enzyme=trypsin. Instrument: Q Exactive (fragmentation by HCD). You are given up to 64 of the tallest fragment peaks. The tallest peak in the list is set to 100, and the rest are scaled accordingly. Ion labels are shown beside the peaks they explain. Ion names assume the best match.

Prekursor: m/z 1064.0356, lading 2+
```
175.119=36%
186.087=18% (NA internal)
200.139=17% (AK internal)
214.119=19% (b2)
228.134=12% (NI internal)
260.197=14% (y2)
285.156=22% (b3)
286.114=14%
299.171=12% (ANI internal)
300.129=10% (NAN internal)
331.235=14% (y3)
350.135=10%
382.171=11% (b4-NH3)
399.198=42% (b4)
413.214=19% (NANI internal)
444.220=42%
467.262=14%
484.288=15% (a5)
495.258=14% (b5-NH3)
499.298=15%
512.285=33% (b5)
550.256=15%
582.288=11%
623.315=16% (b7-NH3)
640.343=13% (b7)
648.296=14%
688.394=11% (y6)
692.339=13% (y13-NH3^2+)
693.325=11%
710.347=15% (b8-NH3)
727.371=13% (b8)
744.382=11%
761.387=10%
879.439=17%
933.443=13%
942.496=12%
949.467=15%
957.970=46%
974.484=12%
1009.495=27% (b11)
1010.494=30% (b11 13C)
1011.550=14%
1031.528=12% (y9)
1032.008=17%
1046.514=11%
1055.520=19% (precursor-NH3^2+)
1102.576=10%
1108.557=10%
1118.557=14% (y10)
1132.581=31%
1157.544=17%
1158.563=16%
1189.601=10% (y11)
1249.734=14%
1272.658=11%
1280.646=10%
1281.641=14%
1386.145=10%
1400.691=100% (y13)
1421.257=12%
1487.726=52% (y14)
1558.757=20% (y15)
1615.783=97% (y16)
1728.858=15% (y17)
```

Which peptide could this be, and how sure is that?
VNANIGASPNASDLDEEVAKL
ID confidence: confident, 99%
Not ruled out: none found

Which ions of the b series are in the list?
b2, b3, b4, b5, b7, b8 and b11.

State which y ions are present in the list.
y2, y3, y6, y9, y10, y11, y13, y14, y15, y16 and y17.

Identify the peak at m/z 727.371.
The signal at m/z 727.371 is annotated b8: the first 8 residues (VNANIGAS), charge 1+.

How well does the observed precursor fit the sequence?
Using the theoretical m/z of 1064.0318, one obtains an error of +3.5 ppm.